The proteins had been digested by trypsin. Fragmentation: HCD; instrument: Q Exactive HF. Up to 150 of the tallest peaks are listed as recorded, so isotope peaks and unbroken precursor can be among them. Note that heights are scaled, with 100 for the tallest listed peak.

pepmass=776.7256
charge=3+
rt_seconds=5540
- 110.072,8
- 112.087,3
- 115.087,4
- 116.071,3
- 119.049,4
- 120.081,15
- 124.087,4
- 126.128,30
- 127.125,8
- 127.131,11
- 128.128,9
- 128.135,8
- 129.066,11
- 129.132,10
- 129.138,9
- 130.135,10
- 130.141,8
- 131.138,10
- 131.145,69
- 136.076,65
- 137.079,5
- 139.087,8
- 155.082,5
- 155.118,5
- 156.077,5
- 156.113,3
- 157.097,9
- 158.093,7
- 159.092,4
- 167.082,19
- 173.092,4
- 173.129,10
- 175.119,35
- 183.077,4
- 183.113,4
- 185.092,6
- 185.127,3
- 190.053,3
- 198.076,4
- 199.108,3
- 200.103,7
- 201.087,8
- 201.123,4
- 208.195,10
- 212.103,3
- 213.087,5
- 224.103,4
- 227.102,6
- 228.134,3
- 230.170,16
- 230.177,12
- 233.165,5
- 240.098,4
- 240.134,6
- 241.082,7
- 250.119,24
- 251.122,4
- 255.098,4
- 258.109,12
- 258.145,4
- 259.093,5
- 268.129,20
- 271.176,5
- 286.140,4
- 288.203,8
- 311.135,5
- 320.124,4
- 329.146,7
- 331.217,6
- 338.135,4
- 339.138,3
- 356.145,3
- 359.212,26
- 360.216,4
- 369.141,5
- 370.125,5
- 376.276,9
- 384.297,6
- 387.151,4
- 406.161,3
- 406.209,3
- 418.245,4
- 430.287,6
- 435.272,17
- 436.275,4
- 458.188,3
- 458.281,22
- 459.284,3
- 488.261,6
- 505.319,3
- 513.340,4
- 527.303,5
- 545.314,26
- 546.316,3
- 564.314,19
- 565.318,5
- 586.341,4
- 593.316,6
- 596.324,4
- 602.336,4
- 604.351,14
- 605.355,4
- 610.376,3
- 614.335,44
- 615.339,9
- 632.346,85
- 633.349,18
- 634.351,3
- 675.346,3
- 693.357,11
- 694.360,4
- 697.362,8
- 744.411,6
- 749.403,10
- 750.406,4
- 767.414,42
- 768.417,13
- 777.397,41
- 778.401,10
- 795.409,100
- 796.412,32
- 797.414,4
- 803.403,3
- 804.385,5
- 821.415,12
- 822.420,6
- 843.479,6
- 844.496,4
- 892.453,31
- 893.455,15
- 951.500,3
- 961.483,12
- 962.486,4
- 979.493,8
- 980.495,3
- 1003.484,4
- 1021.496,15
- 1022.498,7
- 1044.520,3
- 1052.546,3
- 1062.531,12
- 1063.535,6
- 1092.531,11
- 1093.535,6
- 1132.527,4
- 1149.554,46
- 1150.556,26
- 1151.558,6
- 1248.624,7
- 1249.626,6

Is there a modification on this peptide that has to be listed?
Yes. The peptide carries the following: a TMT 6/10/11-plex tag on the N-terminus.

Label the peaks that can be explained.
175.119 -> y1 +R, 288.203 -> y2 +L, 435.272 -> y3 +F, 564.314 -> y4 +E, 693.357 -> y5 +E, 821.415 -> y6 +Q, 1021.496 -> y8 +EA, 1092.531 -> y9 +A, 1149.554 -> y10 +G, 1248.624 -> y11 +V, 359.212 -> b1 +(+229.16)-E, 458.281 -> b2 +V, 545.314 -> b3 +S, 632.346 -> b4 +S, 795.409 -> b5 +Y, 892.453 -> b6 +P, 979.493 -> b7 +S, 158.093 -> y1-17, 271.176 -> y2-17, 418.245 -> y3-17, 803.403 -> y6-18, 804.385 -> y6-17, 1003.484 -> y8-18, 1132.527 -> y10-17, 527.303 -> b3-18, 614.335 -> b4-18, 961.483 -> b7-18, 1062.531 -> b8-18, 331.217 -> a1, 430.287 -> a2, 604.351 -> a4, 767.414 -> a5, 951.500 -> a7, 129.066 -> internal-GA, 157.097 -> internal-VG, 167.082 -> internal-PS-18, 173.092 -> internal-AE-28, 173.129 -> internal-TV-28, 183.077 -> internal-AE-18, 183.113 -> internal-TV-18, 185.092 -> internal-PS, 200.103 -> internal-AQ, 201.087 -> internal-AE, 201.123 -> internal-TV, 228.134 -> internal-VGA, 240.098 -> internal-QE-18, 240.134 -> internal-TVG-18, 241.082 -> internal-EE-18, 258.109 -> internal-QE, 258.145 -> internal-TVG, 259.093 -> internal-EE, 268.129 -> internal-PST-18, 286.140 -> internal-PST, 311.135 -> internal-EAQ-18, 320.124 -> internal-SSY-18, 329.146 -> internal-EAQ, 338.135 -> internal-SSY, 369.141 -> internal-QEE-18, 387.151 -> internal-QEE, 406.161 -> internal-EEF, 458.188 -> internal-EAQE, 112.087 -> R-17 immonium, 120.081 -> F immonium, 136.076 -> Y immonium, 230.170 -> cleaved tag, 126.128 -> tag reporter, 127.125 -> tag reporter, 127.131 -> tag reporter, 128.128 -> tag reporter, 128.135 -> tag reporter, 129.132 -> tag reporter, 129.138 -> tag reporter, 130.135 -> tag reporter, 130.141 -> tag reporter, 131.138 -> tag reporter, 131.145 -> tag reporter, 137.079 -> Y immonium+i, 360.216 -> b1+i, 436.275 -> y3+i, 459.284 -> b2+i, 546.316 -> b3+i, 565.318 -> y4+i, 605.355 -> a4+i, 615.339 -> b4-18+i, 633.349 -> b4+i, 634.351 -> b4+2i, 694.360 -> y5+i, 768.417 -> a5+i, 796.412 -> b5+i, 797.414 -> b5+2i, 822.420 -> y6+i, 893.455 -> b6+i, 962.486 -> b7-18+i, 980.495 -> b7+i, 1022.498 -> y8+i, 1063.535 -> b8-18+i, 1093.535 -> y9+i, 1150.556 -> y10+i, 1151.558 -> y10+2i, 1249.626 -> y11+i

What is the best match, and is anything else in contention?
(+229.16)-EVSSYPSTVGAEAQEEFLR 99%

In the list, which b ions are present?
b1, b2, b3, b4, b5, b6 and b7.

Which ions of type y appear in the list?
y1, y2, y3, y4, y5, y6, y8, y9, y10 and y11.